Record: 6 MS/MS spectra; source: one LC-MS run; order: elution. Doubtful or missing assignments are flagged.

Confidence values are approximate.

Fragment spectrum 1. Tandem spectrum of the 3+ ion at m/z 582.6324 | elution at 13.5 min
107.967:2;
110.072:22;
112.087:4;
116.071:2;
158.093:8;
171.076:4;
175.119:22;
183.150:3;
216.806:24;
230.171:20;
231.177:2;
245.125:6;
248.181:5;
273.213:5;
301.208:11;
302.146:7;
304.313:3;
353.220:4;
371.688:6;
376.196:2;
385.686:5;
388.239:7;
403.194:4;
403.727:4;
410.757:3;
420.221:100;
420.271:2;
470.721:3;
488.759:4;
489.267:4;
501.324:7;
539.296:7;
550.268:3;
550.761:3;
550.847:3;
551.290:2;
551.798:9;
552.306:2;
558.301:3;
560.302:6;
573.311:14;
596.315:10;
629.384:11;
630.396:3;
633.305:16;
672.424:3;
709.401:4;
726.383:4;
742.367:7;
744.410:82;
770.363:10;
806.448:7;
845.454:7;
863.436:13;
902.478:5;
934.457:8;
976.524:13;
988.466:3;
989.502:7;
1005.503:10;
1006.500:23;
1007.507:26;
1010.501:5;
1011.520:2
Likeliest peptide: (tmt)-DGSSGHP(ox)GPIGPP(ox)GPR
Confidence: 35%
Not ruled out: other [65%]
Annotated peaks:
* 110.072 = Imm-H
* 112.087 = Imm-R-NH3
* 158.093 = y1-NH3
* 175.119 = y1
* 230.171 = whole tag
* 231.177 = whole tag 13C
* 385.686 = b6(2+)
* 403.727 = y8(2+)
* 470.721 = b8(2+)
* 539.296 = y5
* 596.315 = y6
* 633.305 = b5
* 709.401 = y7
* 742.367 = a6
* 770.363 = b6
* 806.448 = y8
* 976.524 = y10

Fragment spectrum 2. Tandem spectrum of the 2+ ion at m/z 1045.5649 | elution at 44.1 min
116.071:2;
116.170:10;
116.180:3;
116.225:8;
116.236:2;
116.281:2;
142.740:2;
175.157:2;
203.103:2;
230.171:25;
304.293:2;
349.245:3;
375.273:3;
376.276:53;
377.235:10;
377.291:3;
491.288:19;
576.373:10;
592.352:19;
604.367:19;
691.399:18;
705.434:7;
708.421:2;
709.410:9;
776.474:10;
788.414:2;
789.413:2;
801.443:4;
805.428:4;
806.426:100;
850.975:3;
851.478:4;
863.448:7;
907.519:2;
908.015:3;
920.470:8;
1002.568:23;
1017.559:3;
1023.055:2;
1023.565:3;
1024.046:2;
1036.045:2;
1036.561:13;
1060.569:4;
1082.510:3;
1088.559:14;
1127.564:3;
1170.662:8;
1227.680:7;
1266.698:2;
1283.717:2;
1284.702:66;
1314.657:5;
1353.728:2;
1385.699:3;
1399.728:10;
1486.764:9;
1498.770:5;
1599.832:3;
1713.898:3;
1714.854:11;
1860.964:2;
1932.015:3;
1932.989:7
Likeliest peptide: (tmt)-FNISN(deam)GGPAPEAITDK(tmt)
Confidence: 99%
Not ruled out: none close
Matched intensity: 83% | Protein's organism: Rattus norvegicus | Order not shown by the fragments: P8-A9, P10-E11
Annotated peaks:
* 230.171 = whole tag
* 349.245 = a1
* 376.276 = y1
* 377.235 = b1
* 491.288 = b2
* 576.373 = a3
* 592.352 = y3
* 604.367 = b3
* 691.399 = b4
* 705.434 = y4
* 776.474 = y5
* 788.414 = b5-H2O
* 806.426 = b5
* 863.448 = b6
* 920.470 = b7
* 1002.568 = y7
* 1036.561 = p-H2O(2+)
* 1060.569 = a9
* 1088.559 = b9
* 1170.662 = y9
* 1227.680 = y10
* 1266.698 = y11-H2O
* 1284.702 = y11
* 1314.657 = b11
* 1385.699 = b12
* 1399.728 = y12
* 1486.764 = y13
* 1498.770 = b13
* 1599.832 = b14
* 1713.898 = y15
* 1714.854 = b15

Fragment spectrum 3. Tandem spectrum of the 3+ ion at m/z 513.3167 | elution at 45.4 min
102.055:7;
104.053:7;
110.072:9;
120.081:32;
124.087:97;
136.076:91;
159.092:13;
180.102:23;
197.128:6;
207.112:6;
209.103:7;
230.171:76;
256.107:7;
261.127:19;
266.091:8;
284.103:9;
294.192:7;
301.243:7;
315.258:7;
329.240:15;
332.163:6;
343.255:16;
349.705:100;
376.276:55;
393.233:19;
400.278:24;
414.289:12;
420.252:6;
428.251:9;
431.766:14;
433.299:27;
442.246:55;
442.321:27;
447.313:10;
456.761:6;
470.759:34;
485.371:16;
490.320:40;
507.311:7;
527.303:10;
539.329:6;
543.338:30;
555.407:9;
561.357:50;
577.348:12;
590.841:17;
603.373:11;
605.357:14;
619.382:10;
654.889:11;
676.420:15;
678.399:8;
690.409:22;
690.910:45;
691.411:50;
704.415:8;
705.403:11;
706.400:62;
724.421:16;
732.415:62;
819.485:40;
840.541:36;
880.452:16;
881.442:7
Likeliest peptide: (tmt)-VIILGDSGVGK(tmt), carrying a sodium ion in place of a proton (+21.982 Da) at an undetermined site
Confidence: 40%
Not ruled out: other [60%]
Annotated peaks:
* 230.171 = whole tag
* 301.243 = a1
* 329.240 = b1
* 376.276 = y1
* 433.299 = y2
* 442.321 = b2
* 507.311 = p-H2O(3+)
* 555.407 = b3
* 605.357 = y10(2+)
* 676.420 = y5

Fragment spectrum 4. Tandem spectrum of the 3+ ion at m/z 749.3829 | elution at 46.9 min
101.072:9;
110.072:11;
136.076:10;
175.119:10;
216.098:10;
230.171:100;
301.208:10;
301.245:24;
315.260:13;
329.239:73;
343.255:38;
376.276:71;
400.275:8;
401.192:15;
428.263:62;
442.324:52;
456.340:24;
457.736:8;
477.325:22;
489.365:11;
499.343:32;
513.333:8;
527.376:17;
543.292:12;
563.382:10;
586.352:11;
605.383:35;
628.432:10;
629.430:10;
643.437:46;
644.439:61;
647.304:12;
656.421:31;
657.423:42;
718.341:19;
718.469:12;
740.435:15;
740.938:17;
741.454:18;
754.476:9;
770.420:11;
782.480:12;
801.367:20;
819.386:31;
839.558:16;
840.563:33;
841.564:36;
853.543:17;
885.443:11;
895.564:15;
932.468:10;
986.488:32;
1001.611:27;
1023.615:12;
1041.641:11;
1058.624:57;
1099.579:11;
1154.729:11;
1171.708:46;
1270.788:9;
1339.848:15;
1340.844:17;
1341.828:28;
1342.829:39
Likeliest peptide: (tmt)-AC(cam)ADATLSQITN(deam)NIDPVGR
Confidence: 90%
Not ruled out: (tmt)-AC(cam)ADATLSQITNN(deam)IDPVGR [5%]
Matched intensity: 23% | Order not shown by the fragments: C2-D4, S8-Q9, N13-I14, P16-G18
Annotated peaks under the best match:
* 101.072 = Imm-Q
* 175.119 = y1
* 230.171 = whole tag
* 301.208 = b1
* 428.263 = y4
* 543.292 = y5
* 647.304 = b4
* 718.341 = b5
* 770.420 = y7
* 801.367 = b6-H2O
* 819.386 = b6
* 885.443 = y8
* 932.468 = b7
* 986.488 = y9
* 1099.579 = y10

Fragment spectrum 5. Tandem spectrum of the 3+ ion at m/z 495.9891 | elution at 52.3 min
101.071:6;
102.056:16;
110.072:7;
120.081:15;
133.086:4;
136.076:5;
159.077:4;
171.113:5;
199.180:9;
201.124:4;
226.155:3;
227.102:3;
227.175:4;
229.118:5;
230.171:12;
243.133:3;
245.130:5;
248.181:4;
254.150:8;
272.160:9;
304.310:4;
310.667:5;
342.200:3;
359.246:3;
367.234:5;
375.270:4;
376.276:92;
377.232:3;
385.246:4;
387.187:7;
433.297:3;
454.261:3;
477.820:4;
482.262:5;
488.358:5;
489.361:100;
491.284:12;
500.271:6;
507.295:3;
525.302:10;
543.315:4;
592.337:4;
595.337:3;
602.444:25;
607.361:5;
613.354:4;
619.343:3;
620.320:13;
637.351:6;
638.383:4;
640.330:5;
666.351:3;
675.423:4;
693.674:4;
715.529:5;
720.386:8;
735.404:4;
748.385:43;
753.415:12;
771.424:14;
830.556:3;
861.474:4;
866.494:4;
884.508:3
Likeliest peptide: LGTLSALDILIK(tmt)
Confidence: 99%
Not ruled out: none close
Matched intensity: 60% | Protein's organism: Rattus norvegicus | Order not shown by the fragments: L1-G2, S5-A6
Annotated peaks:
* 159.077 = int GT
* 171.113 = b2
* 199.180 = int IL-CO
* 201.124 = int LS
* 227.175 = int IL
* 229.118 = int LD
* 230.171 = whole tag
* 254.150 = b3-H2O
* 272.160 = b3
* 342.200 = int LDI
* 359.246 = y1-NH3
* 367.234 = b4-H2O
* 376.276 = y1
* 385.246 = b4
* 387.187 = int SALD
* 489.361 = y2
* 525.302 = b6-H2O
* 543.315 = b6
* 602.444 = y3
* 638.383 = b7-H2O
* 715.529 = y4
* 753.415 = b8-H2O
* 771.424 = b8
* 830.556 = y5
* 866.494 = b9-H2O
* 884.508 = b9

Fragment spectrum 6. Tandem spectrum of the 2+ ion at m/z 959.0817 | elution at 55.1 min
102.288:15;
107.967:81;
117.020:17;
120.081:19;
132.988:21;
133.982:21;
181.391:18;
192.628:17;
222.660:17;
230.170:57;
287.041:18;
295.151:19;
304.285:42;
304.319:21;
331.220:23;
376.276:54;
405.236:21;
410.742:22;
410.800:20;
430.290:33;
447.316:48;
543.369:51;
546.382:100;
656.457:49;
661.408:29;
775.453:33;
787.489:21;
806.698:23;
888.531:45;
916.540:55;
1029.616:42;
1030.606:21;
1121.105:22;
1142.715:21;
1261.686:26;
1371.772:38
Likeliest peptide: (tmt)-TVLIMELINN(deam)VAK(tmt)
Confidence: 99%
Not ruled out: none close
Matched intensity: 62% | Order not shown by the fragments: none
Annotated peaks:
* 230.170 = whole tag
* 331.220 = b1
* 376.276 = y1
* 430.290 = b2
* 447.316 = y2
* 543.369 = b3
* 546.382 = y3
* 656.457 = b4
* 661.408 = y4
* 775.453 = y5
* 787.489 = b5
* 888.531 = y6
* 916.540 = b6
* 1029.616 = b7
* 1142.715 = b8
* 1261.686 = y9
* 1371.772 = b10

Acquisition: This sample is of Rattus norvegicus origin. Recorded for this sample: material: adenohypophysis; multiplexed conditions: negative control and GnRH (gonadorelin) treated. The proteins had been digested by trypsin. Fragmentation was carried out by HCD, with Q Exactive HF as the instrument.